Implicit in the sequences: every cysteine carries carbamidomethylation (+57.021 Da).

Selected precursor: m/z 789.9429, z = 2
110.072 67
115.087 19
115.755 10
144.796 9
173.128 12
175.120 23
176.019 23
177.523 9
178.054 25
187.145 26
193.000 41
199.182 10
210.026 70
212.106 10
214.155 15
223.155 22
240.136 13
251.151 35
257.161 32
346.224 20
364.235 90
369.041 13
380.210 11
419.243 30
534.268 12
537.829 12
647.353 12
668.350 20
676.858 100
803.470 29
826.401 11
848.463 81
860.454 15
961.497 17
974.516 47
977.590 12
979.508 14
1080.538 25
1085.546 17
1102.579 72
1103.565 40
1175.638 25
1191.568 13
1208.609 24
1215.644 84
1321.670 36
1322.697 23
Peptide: LIHLQNNVLDIMR (99%)
Modified residues: none
Calculated mass: 1577.8712 Da
Precursor mass error: +0.0 ppm
Explained intensity: 49%
Backbone bonds with an ion: 9 of 12
Precursor neutral mass: 1577.871 Da
Identified fragments: 110.072 [Imm-H]; 175.120 [y1]; 199.182 [a2]; 223.155 [IH-CO internal]; 251.151 [IH internal]; 346.224 [b3-H2O]; 364.235 [b3]; 419.243 [y3]; 534.268 [y4]; 647.353 [y5]; 668.350 [y11-NH3++]; 676.858 [y11++]; 860.454 [y7]; 974.516 [y8]; 1085.546 [y9-NH3]; 1102.579 [y9]; 1215.644 [y10]

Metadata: Proteolytic enzyme: trypsin. The spectra come from Q Exactive, and fragmentation was by HCD.